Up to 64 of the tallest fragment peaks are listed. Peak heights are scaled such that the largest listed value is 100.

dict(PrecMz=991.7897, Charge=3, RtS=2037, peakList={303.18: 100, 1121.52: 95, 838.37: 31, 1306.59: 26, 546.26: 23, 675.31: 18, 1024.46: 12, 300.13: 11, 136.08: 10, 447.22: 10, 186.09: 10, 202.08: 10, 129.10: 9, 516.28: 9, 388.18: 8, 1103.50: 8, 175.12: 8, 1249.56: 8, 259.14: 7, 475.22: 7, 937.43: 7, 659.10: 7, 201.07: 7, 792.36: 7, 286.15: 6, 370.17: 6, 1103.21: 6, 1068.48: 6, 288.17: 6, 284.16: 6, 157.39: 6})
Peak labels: 175.12 [y(1)+], 303.18 [y(2)+], 475.22 [y(4)+], 546.26 [y(5)+], 675.31 [y(6)+], 838.37 [y(7)+], 937.43 [y(8)+], 1024.46 [y(9)+], 1121.52 [y(10)+], 1249.56 [y(11)+], 1306.59 [y(12)+], 388.18 [b(4)+], 516.28 [b(5)+], 1068.48 [b(11)+], 286.15 [y(2)-NH3+], 1103.50 [y(10)-H2O+], 370.17 [b(4)-H2O+], 186.09 [int. GQ], 202.08 [int. SN], 284.16 [int. PSV], 300.13 [int. GGGQ], 447.22 [int. PSVY], 136.08 [Y immonium]
Possible sequences: {"TGTQKSGSSYAGGGQSNVGQPSVYEAGDQR": "90%"}
PTMs: none; Molecular formula: C121H189N39O49; Precursor error: -0.8 ppm; Intensity explained: 89%; Bond coverage: 14 of 29; Specificity: one end was not made by the enzyme; Order taken from the database: T1-Q4, S6-A11, G12-V18, G27-D28

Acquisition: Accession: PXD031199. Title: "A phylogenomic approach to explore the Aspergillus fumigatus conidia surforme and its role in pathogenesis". Sample conditions: material: conidial surface peptides (trypsin shaving); medium: potato dextrose agar. The protease here was trypsin. The mass spectrometer used for acquisition was Q Exactive HF.